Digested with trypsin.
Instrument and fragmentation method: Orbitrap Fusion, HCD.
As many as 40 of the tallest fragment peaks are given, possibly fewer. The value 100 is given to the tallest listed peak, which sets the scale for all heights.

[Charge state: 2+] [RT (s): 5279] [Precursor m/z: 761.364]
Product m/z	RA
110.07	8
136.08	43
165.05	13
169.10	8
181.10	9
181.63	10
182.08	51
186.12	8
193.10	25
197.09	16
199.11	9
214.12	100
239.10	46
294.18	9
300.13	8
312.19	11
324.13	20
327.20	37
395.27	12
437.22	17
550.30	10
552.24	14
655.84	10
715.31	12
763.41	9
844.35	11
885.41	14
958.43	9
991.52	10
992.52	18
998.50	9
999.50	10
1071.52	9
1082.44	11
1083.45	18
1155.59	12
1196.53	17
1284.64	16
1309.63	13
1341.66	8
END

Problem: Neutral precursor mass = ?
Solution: 1520.713 Da, the result of (m/z minus 1.00728) times 2.

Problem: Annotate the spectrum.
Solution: 182.08 -> y1 +Y, 239.10 -> y2 +G, 1082.44 -> y9, 214.12 -> b2 +VN, 327.20 -> b3 +L, 763.41 -> b7, 991.52 -> b9 +ID, 197.09 -> b2-NH3, 186.12 -> a2, 324.13 -> internal GEH, 437.22 -> internal IGEH, 110.07 -> imm. H, 136.08 -> imm. Y

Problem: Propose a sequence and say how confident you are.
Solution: VNLIGEHIDYEGY - very strong

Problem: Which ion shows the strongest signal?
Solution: At m/z 214.12: b2, corresponding to the first 2 residues (VN), charge 1+.

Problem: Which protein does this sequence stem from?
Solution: Galactokinase (GAL1, Q9SEE5), residues 57 to 69 (other genes whose proteins hold it: 2).

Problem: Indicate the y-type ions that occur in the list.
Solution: y1, y2 and y9.

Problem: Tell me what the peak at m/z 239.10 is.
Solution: m/z 239.10 is identified as y2, representing the last 2 residues (GY), charge 1+.